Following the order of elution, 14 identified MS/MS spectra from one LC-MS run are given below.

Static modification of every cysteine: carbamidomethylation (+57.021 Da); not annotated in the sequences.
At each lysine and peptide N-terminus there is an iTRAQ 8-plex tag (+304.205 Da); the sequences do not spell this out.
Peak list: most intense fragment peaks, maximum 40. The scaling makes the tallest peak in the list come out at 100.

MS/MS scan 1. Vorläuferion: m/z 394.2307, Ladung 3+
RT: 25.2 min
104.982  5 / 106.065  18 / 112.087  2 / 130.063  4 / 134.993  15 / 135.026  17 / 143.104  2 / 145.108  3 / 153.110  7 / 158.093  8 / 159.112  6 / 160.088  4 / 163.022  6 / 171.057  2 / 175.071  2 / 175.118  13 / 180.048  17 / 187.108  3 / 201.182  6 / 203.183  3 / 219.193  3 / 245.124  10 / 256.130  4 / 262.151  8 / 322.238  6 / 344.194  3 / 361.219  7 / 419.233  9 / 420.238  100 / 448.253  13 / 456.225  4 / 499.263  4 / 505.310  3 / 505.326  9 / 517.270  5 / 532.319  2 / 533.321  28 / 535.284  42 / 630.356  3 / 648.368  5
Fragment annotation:
mz,ion
175.118,y1 +R
262.151,y2 +S
361.219,y3 +V
448.253,y4 +S
535.284,y5 +S
648.368,y6 +L
420.238,b1 +D
533.321,b2 +L
158.093,y1-NH3
245.124,y2-NH3
344.194,y3-NH3
517.270,y5-H2O
630.356,y6-H2O
505.326,a2
159.112,internal-SV-CO
175.071,internal-SS
187.108,internal-SV
112.087,imm. R-NH3
Candidate: DLLSSVSR
Probability correct: 0.99
Theoretical neutral mass: 1179.6766 Da | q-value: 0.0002 | Organism: Mus musculus

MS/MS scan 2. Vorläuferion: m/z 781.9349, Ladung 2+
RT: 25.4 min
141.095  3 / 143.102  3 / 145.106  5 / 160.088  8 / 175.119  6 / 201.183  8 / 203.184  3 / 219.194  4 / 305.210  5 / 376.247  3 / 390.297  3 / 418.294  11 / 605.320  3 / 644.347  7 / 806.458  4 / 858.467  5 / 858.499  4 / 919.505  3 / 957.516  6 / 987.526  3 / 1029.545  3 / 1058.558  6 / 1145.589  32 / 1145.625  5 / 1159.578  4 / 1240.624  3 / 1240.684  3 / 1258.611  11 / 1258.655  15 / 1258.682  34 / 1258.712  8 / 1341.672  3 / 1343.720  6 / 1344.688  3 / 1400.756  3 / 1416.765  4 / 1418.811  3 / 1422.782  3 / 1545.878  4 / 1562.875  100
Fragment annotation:
mz,ion
175.119,y1 +R
644.347,y5
858.467,y7 +TL
987.526,y8 +E
1058.558,y9 +A
1145.589,y10 +S
418.294,b1 +L
806.458,b5
390.297,a1
1562.875,prec
305.210,whole tag
Candidate: LSAETLQQVNR
Probability correct: 0.99
Theoretical neutral mass: 1561.8731 Da | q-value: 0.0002 | Organism: Mus musculus

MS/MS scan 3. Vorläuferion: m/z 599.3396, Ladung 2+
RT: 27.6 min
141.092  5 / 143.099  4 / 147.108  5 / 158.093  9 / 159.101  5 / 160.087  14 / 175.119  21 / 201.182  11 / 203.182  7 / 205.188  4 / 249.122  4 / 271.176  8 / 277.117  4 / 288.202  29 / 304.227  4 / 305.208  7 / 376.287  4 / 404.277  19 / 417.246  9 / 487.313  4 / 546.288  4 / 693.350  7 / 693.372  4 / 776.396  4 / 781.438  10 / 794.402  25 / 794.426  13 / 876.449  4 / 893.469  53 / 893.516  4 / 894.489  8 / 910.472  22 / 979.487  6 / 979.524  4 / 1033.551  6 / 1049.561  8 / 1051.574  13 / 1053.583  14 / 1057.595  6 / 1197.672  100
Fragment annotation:
mz,ion
175.119,y1 +R
288.202,y2 +L
417.246,y3 +E
546.288,y4 +E
693.350,y5 +F
794.402,y6 +T
404.277,b1 +V
781.438,b4 +TFE
910.472,b5 +E
158.093,y1-NH3
271.176,y2-NH3
776.396,y6-H2O
487.313,b2-H2O
376.287,a1
1197.672,prec
Candidate: VTFEELR
Probability correct: 0.99
Theoretical neutral mass: 1196.6708 Da | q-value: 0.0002 | Organism: Mus musculus

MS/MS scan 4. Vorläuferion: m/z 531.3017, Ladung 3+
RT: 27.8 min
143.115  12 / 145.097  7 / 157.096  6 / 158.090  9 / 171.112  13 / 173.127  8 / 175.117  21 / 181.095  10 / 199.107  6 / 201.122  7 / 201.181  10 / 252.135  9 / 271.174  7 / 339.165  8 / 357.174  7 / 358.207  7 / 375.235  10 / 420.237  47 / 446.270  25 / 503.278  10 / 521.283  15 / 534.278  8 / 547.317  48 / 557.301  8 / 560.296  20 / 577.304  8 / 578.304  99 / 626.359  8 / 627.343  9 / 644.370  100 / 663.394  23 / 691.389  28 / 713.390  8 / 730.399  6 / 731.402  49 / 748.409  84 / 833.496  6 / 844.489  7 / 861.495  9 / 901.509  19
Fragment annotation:
mz,ion
175.117,y1 +R
375.235,y3 +SL
446.270,y4 +A
547.317,y5 +T
644.370,y6 +P
731.402,y7 +S
844.489,y8 +L
901.509,y9 +G
420.237,b1 +D
521.283,b2 +T
578.304,b3 +G
691.389,b4 +L
748.409,b5 +G
861.495,b6 +L
158.090,y1-NH3
271.174,y2-NH3
358.207,y3-NH3
626.359,y6-H2O
627.343,y6-NH3
713.390,y7-H2O
503.278,b2-H2O
560.296,b3-H2O
730.399,b5-H2O
663.394,a4
833.496,a6
143.115,internal-GL-CO
171.112,internal-GL
173.127,internal-LS-CO
181.095,internal-PT-H2O
199.107,internal-PT
201.122,internal-LS
357.174,internal-SPTA
Candidate: DTGLGLSPTASLR
Probability correct: 0.99
Theoretical neutral mass: 1590.8884 Da | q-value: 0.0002 | Organism: Bos taurus

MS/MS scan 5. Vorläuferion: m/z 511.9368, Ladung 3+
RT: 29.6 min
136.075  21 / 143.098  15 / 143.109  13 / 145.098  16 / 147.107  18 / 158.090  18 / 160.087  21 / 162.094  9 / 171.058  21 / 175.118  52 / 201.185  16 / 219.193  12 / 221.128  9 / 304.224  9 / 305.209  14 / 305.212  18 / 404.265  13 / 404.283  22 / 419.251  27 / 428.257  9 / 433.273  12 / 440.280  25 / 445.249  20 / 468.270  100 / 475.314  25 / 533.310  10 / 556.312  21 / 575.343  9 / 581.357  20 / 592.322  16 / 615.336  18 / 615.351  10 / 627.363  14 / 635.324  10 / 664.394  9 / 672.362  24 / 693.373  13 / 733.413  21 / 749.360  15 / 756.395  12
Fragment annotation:
mz,ion
175.118,y1 +R
468.270,b1 +Y
615.351,b2 +F
158.090,y1-NH3
756.395,y8-CH4SO
440.280,a1
136.075,imm. Y
305.212,whole tag
Candidate: YFVEAGAM[Oxidation]AVR
Probability correct: 0.90
Theoretical neutral mass: 1532.7964 Da | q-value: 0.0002

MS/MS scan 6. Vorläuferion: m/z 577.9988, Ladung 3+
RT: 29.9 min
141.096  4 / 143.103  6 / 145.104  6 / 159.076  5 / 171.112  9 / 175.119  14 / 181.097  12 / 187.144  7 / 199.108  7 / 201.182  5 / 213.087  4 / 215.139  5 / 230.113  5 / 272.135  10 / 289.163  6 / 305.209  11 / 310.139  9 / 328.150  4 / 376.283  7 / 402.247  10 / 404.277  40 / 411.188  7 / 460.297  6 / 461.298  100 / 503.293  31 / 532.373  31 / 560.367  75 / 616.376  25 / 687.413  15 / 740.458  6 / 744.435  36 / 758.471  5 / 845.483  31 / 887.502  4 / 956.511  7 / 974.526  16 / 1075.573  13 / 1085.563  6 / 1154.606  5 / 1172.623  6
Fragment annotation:
mz,ion
175.119,y1 +R
289.163,y2 +N
402.247,y3 +L
503.293,y4 +T
616.376,y5 +L
687.413,y6 +A
744.435,y7 +G
845.483,y8 +T
974.526,y9 +E
1075.573,y10 +T
1172.623,y11 +P
404.277,b1 +V
461.298,b2 +G
560.367,b3 +V
758.471,b5 +PT
272.135,y2-NH3
956.511,y9-H2O
1154.606,y11-H2O
740.458,b5-H2O
376.283,a1
532.373,a3
159.076,internal-TG
171.112,internal-PT-CO
181.097,internal-PT-H2O
187.144,internal-LT-CO
199.108,internal-PT
215.139,internal-LT
230.113,internal-TGA
310.139,internal-PTE-H2O
328.150,internal-PTE
305.209,whole tag
Candidate: VGVPTETGALTLNR
Probability correct: 0.99
Theoretical neutral mass: 1730.9834 Da | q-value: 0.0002 | Organism: Mus musculus

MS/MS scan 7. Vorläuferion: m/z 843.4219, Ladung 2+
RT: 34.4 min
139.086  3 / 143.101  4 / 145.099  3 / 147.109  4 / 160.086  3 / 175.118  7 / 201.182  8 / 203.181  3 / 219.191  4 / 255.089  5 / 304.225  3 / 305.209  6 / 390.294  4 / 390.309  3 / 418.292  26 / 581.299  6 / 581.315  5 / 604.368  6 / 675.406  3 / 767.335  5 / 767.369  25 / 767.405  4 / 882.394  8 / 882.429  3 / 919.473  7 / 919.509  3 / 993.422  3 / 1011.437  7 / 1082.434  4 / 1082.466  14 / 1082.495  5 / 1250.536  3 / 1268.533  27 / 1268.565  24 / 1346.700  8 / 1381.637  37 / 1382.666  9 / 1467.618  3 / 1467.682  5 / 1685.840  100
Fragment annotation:
mz,ion
175.118,y1 +R
581.299,y5
767.369,y7 +GE
882.394,y8 +D
1011.437,y9 +E
1082.466,y10 +A
1268.565,y11 +W
418.292,b1 +L
604.368,b2 +W
675.406,b3 +A
919.473,b5 +ED
993.422,y9-H2O
1250.536,y11-H2O
390.294,a1
1685.840,prec
305.209,whole tag
Candidate: LWAEDGEFTSAR
Probability correct: 0.99
Theoretical neutral mass: 1684.8364 Da | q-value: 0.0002 | Organism: Mus musculus

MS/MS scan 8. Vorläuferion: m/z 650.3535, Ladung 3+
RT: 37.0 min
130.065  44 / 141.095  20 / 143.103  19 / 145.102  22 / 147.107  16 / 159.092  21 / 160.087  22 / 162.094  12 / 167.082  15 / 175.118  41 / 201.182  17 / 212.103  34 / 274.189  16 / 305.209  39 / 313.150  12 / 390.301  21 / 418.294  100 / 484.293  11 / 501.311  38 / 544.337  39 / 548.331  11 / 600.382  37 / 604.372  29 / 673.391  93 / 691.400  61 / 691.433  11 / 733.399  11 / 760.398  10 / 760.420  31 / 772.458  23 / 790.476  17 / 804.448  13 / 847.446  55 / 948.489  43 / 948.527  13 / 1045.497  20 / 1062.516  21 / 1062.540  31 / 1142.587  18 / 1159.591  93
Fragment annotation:
mz,ion
175.118,y1 +R
274.189,y2 +V
501.311,y4 +QV
600.382,y5 +V
760.420,y6 +C
847.446,y7 +S
948.489,y8 +T
1062.540,y9 +N
1159.591,y10 +P
418.294,b1 +I
604.372,b2 +W
691.400,b3 +S
790.476,b4 +V
484.293,y4-NH3
1045.497,y9-NH3
673.391,b3-H2O
772.458,b4-H2O
390.301,a1
212.103,internal-PN
313.150,internal-PNT
159.092,imm. W
Candidate: IWSVPNTSCVQVVR
Probability correct: 0.99
Theoretical neutral mass: 1948.0507 Da | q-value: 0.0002 | Organism: Mus musculus

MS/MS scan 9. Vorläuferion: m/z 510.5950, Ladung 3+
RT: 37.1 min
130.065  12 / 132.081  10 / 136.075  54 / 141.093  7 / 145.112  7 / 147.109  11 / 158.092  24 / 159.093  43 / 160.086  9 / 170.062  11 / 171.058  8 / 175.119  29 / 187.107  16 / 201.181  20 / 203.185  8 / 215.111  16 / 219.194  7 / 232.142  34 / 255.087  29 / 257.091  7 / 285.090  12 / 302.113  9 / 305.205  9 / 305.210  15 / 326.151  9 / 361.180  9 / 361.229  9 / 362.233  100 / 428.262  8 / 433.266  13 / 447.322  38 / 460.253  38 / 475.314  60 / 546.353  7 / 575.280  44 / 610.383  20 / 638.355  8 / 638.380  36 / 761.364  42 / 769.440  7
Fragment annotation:
mz,ion
175.119,y1 +R
232.142,y2 +G
361.180,y3 +E
460.253,y4 +V
575.280,y5 +D
761.364,y6 +W
362.233,b1 +G
475.314,b2 +I
638.380,b3 +Y
158.092,y1-NH3
215.111,y2-NH3
447.322,a2
610.383,a3
302.113,internal-WD
136.075,imm. Y
159.093,imm. W
305.210,whole tag
Candidate: GIYMWDVEGR
Probability correct: 0.99
Theoretical neutral mass: 1528.7651 Da | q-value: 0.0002 | Organism: Mus musculus

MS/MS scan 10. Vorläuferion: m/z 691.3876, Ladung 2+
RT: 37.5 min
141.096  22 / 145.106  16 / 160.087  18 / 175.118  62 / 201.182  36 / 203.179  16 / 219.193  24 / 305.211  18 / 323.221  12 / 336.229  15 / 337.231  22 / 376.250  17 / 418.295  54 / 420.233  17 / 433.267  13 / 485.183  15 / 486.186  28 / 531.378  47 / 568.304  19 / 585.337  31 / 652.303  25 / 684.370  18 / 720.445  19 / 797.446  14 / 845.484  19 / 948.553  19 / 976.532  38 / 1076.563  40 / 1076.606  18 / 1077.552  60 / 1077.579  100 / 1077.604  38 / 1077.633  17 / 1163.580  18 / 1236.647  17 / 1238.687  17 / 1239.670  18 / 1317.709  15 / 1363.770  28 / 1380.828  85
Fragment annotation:
mz,ion
175.118,y1 +R
585.337,y5
845.484,y7 +FL
976.532,y8 +M
684.370,b3 +TMF
797.446,b4 +L
568.304,y5-NH3
305.211,whole tag
Candidate: TMFLPLAER
Probability correct: 0.99
Theoretical neutral mass: 1380.7742 Da | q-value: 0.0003 | Organism: Mus musculus

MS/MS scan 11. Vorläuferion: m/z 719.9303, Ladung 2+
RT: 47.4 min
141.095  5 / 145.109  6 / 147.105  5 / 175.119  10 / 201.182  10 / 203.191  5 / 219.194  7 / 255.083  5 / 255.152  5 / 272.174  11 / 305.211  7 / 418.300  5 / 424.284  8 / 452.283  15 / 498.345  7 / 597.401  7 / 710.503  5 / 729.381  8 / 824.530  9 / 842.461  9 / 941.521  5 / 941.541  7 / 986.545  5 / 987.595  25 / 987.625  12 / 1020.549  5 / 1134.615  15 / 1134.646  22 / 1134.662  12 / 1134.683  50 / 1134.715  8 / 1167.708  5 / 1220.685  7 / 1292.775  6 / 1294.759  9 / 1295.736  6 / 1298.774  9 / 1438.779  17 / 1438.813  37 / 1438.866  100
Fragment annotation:
mz,ion
175.119,y1 +R
272.174,y2 +P
498.345,y4 +LL
597.401,y5 +V
710.503,y6 +L
824.530,y7 +N
987.595,y8 +Y
452.283,b1 +F
729.381,b3 +YN
842.461,b4 +L
941.541,b5 +V
1167.708,b7 +LL
424.284,a1
1438.866,prec
305.211,whole tag
Candidate: FYNLVLLPR
Probability correct: 0.90
Theoretical neutral mass: 1437.8651 Da | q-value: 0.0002 | Organism: Mus musculus

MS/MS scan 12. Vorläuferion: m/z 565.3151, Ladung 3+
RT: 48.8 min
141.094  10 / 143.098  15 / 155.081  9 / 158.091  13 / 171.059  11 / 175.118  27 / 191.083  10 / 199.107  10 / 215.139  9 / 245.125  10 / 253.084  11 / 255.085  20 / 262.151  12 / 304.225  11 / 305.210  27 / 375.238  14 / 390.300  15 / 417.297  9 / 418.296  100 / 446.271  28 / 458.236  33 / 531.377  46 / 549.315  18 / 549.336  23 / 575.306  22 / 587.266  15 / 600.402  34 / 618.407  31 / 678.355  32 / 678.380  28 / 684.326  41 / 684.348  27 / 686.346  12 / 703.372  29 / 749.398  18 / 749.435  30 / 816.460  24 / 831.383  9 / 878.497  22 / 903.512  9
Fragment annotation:
mz,ion
175.118,y1 +R
262.151,y2 +S
375.238,y3 +L
446.271,y4 +A
575.306,y5 +E
703.372,y6 +Q
816.460,y7 +L
418.296,b1 +L
531.377,b2 +L
618.407,b3 +S
878.497,b5 +ME
158.091,y1-NH3
245.125,y2-NH3
686.346,y6-NH3
600.402,b3-H2O
390.300,a1
305.210,whole tag
Candidate: LLSMELQEALSR
Probability correct: 0.99
Theoretical neutral mass: 1692.9387 Da | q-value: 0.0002 | Organism: Mus musculus

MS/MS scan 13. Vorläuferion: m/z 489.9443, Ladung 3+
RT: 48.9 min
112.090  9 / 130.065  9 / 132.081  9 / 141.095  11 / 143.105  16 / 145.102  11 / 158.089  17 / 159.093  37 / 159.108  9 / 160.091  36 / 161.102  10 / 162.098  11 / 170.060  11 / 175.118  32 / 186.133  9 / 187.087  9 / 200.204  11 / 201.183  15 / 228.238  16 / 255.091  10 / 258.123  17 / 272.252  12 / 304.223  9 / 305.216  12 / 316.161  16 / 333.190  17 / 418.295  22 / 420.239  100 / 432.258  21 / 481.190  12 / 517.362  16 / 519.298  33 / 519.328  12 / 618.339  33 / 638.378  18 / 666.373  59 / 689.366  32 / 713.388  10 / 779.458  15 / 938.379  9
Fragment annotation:
mz,ion
175.118,y1 +R
333.190,y3 +AS
432.258,y4 +V
618.339,y5 +W
689.366,y6 +A
420.239,b1 +D
519.298,b2 +V
666.373,b3 +F
779.458,b4 +L
158.089,y1-NH3
316.161,y3-NH3
638.378,a3
258.123,internal-AW
159.093,imm. W
Candidate: DVFLAWVASR
Probability correct: 0.99
Theoretical neutral mass: 1466.8189 Da | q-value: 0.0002 | Organism: Mus musculus

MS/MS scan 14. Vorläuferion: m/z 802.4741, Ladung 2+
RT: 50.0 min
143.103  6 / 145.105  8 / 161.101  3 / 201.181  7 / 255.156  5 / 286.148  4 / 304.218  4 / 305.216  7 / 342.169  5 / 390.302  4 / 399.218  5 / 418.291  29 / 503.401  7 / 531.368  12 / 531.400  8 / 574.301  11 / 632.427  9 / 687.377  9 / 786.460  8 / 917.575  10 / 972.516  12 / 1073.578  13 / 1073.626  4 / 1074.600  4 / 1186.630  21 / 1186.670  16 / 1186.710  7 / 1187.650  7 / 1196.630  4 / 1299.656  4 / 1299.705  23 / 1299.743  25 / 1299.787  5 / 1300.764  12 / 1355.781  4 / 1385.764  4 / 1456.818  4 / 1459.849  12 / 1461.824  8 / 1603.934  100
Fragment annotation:
mz,ion
574.301,y6
687.377,y7 +I
786.460,y8 +V
972.516,y9 +W
1073.578,y10 +T
1186.670,y11 +L
418.291,b1 +L
632.427,b3 +LT
917.575,b5 +WV
390.302,a1
Candidate: LLTWVIGTGSPR
Probability correct: 0.99
Theoretical neutral mass: 1602.9400 Da | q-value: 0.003 | Organism: Mus musculus

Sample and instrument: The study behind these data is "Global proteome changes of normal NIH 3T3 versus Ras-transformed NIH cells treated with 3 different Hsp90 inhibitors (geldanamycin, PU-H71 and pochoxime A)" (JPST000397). Species sampled: Mus musculus. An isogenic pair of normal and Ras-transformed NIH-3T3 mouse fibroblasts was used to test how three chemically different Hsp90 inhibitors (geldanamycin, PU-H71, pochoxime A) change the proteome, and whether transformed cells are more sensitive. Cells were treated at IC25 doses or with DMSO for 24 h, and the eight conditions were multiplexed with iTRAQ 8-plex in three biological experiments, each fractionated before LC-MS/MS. Recorded for this sample: material: cultured fibroblast cells; time: 24 h treatment; medium: DMEM with 10% fetal bovine serum; mixed in run: normal NIH-3T3 and Ras-transformed NIH-3T3 cells treated with vehicle (DMSO), geldanamycin, PU-H71 or pochoxime A. The proteins had been digested by trypsin. The mass spectrometer used for acquisition was TripleTOF 5600.